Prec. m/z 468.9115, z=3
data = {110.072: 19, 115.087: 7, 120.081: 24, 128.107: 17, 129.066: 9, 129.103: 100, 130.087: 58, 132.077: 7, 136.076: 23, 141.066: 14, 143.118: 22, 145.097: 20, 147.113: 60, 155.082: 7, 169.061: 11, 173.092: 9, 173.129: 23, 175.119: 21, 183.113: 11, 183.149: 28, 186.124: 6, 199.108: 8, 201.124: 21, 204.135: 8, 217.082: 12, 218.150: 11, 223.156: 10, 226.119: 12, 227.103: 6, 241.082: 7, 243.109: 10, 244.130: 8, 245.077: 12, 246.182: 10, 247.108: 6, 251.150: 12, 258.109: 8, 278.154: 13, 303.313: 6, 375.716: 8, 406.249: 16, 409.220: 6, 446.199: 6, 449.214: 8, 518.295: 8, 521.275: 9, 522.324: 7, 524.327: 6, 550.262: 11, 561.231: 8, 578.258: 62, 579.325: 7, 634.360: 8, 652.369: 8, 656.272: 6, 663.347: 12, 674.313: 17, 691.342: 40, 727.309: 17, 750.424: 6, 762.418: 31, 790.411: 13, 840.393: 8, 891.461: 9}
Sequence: VTANQEQIDKMK
Confidence in the match: 0.99
Other possibilities: none found
PTMs: none
Elemental formula: C58H101N17O21S
Monoisotopic mass: 1403.7079 Da
Mass error: +3.4 ppm
Cleavages seen: 8 of 11
Protein match: X-ray repair cross-complementing protein 6 (Xrcc6, P23475)
Position in protein: 450-461
Protein's organism: Mus musculus
Residues the ladder does not order: V1-T2, A3-Q5
Peak annotations: 129.10 (y1-H2O), 130.09 (y1-NH3), 147.11 (y1), 173.13 (a2), 183.11 (b2-H2O), 201.12 (b2), 278.15 (y2), 406.25 (y3), 521.28 (y4), 634.36 (y5), 762.42 (y6), 891.46 (y7)

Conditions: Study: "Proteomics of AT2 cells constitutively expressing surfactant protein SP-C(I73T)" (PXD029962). Material from Mus musculus was analysed. Cleavage enzyme: trypsin. Spectra were recorded on Q Exactive HF using HCD fragmentation.